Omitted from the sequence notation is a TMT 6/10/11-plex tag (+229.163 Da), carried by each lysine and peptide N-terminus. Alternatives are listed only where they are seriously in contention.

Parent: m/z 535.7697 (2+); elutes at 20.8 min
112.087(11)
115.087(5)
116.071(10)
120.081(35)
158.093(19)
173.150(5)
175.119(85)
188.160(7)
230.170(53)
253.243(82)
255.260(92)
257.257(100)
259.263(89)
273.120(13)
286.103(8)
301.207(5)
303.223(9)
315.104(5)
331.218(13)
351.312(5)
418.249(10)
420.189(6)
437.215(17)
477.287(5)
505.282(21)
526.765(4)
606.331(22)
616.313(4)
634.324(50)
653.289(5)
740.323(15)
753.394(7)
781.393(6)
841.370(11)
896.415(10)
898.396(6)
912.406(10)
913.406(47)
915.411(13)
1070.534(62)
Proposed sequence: TSSEFDR
Probability correct: 0.99
Mods: only the fixed ones
Elemental formula: C42[13C]4H72N11[15N]O17
Error: +0.5 ppm
Matched intensity: 49%
Backbone bonds with an ion: 6 of 6
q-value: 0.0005
Termini: one end was not made by the enzyme
Stretches of unproven order: none
Peak identities: 112.09 (immonium R-NH3), 120.08 (immonium F), 158.09 (y(1)-NH3), 175.12 (y(1)), 230.17 (intact tag), 273.12 (y(2)-NH3), 303.22 (a(1)), 331.22 (b(1)), 418.25 (b(2)), 420.19 (y(3)-NH3), 437.22 (y(3)), 477.29 (a(3)), 505.28 (b(3)), 526.77 (parent-H2O++), 606.33 (a(4)), 616.31 (b(4)-H2O), 634.32 (b(4)), 653.29 (y(5)), 740.32 (y(6)), 753.39 (a(5)), 781.39 (b(5)), 896.42 (b(6)), 1070.53 (parent)

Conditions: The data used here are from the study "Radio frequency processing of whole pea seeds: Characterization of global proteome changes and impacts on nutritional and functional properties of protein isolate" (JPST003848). Material from Lathyrus oleraceus subsp. oleraceus was analysed. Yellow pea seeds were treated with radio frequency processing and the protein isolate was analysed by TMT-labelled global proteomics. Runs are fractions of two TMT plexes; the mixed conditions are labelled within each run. Sample conditions: material: seed protein isolate. The enzyme used for digestion was trypsin. The mass spectrometer used for acquisition was Q Exactive.